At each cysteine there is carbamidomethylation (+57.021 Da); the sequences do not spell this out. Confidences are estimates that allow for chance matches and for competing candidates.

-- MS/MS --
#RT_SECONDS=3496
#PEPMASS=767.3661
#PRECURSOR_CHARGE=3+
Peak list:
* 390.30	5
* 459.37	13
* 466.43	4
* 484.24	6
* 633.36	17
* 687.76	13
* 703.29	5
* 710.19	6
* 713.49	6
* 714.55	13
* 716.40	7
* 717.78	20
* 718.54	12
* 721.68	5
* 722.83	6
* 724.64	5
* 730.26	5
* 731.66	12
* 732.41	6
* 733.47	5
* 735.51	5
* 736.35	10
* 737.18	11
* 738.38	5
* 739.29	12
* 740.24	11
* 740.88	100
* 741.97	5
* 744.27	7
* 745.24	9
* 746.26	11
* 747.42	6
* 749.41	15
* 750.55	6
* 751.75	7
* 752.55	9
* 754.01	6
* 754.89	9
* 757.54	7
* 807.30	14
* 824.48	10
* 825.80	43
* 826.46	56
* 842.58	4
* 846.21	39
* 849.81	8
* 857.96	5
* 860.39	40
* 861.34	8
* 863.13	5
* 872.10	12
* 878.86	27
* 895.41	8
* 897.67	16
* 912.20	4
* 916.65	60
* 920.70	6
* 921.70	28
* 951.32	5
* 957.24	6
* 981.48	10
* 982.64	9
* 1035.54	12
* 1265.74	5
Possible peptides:
  DIKHDPSLQ(+0.98)PWSASYDPGSAK, 80%
Precursor neutral mass: 2299.076 Da
Peak assignments: {"y5": 459.37, "y12^2+": 633.36, "y7": 737.18, "y7 13C": 738.38, "b13^2+": 739.29, "y8": 824.48, "y16^2+": 846.21, "b16^2+": 921.70, "b9": 1035.54, "y12": 1265.74}

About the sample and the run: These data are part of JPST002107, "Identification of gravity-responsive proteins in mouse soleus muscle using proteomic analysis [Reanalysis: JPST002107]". Biological source: Mus musculus. Experimental condition: strain: C57BL/6J; material: soleus muscle; treatment: hypergravity. For digestion, trypsin was used. The instrument was LTQ Orbitrap Elite. Fragments were measured at unit resolution, so match them within 0.5 m/z.